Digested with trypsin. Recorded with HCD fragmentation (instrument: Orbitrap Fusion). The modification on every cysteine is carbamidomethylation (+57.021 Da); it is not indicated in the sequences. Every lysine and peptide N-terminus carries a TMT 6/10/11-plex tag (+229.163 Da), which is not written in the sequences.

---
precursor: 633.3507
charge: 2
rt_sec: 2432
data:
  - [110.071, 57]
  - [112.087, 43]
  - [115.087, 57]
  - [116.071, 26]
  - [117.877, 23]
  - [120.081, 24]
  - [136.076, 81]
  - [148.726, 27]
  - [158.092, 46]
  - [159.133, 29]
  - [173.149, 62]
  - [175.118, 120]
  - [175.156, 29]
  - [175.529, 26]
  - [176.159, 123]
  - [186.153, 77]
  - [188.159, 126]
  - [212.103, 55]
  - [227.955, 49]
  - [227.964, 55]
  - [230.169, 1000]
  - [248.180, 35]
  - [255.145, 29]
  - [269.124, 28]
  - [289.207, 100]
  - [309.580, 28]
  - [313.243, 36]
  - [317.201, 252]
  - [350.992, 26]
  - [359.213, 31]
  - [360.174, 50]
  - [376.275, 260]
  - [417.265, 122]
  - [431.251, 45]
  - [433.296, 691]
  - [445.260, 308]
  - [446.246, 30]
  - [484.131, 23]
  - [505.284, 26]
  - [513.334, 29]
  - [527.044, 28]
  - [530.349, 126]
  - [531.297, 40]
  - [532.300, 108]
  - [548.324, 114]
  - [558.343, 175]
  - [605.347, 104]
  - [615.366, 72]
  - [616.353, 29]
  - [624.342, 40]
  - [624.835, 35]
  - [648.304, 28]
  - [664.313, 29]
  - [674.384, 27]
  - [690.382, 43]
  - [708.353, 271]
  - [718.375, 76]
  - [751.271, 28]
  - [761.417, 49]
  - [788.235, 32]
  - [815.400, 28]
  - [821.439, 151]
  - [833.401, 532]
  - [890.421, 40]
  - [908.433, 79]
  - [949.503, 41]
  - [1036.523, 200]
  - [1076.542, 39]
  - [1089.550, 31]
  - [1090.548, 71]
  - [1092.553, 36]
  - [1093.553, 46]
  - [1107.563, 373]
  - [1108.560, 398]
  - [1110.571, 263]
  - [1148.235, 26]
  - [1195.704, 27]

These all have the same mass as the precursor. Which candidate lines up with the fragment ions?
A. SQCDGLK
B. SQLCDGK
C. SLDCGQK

SQLCDGK (B).

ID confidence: 99%
Annotation: 376.275 -> y1; 433.296 -> y2; 548.324 -> y3; 708.353 -> y4; 821.439 -> y5; 949.503 -> y6; 317.201 -> b1; 445.260 -> b2; 558.343 -> b3; 718.375 -> b4; 833.401 -> b5; 890.421 -> b6; 531.297 -> y3-NH3; 289.207 -> a1; 417.265 -> a2; 530.349 -> a3; 690.382 -> a4; 624.342 -> precursor-H2O^2+; 624.835 -> precursor-NH3^2+; 230.169 -> tag ion